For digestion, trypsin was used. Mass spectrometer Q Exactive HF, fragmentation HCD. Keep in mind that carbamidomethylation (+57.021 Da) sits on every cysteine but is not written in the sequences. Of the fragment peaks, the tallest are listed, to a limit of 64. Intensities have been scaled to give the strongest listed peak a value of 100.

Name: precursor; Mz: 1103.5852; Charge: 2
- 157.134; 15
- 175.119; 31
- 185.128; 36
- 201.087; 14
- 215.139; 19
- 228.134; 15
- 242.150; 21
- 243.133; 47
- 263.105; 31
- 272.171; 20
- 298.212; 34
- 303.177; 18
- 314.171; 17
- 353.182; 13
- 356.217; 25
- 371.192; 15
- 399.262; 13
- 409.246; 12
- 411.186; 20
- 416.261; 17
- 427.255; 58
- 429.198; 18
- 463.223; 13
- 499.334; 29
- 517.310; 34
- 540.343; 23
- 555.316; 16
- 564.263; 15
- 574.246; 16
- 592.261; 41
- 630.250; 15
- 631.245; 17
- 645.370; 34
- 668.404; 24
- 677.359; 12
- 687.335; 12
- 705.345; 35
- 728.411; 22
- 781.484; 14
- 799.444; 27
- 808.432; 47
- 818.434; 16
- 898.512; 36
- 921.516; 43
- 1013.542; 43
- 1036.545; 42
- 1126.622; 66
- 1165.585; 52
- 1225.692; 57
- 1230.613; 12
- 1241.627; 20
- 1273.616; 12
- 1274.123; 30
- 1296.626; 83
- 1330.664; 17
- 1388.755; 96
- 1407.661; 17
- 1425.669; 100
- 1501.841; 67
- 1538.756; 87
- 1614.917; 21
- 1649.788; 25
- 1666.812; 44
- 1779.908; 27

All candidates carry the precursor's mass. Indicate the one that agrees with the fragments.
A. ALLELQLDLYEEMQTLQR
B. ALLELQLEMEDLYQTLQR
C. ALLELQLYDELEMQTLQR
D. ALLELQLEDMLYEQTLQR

B, i.e. ALLELQLEMEDLYQTLQR. Match counts for b and y ions: 15 for A, 20 for B, 15 for C and 16 for D.

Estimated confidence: 90%
Peak annotations:
- a2, 157.134
- y1, 175.119
- b2, 185.128
- internal TL, 215.139
- internal LQ, 242.150
- internal LE, 243.133
- b3, 298.212
- y2, 303.177
- internal ELQ-H2O, 353.182
- internal LLE, 356.217
- internal ELQ, 371.192
- a4, 399.262
- b4-H2O, 409.246
- y3, 416.261
- b4, 427.255
- y4, 517.310
- b5, 540.343
- y5, 645.370
- b6, 668.404
- b7, 781.484
- y6, 808.432
- y7, 921.516
- y8, 1036.545
- y9, 1165.585
- y10, 1296.626
- y11-H2O, 1407.661
- y11, 1425.669
- y12, 1538.756
- y13-NH3, 1649.788
- y13, 1666.812
- y14, 1779.908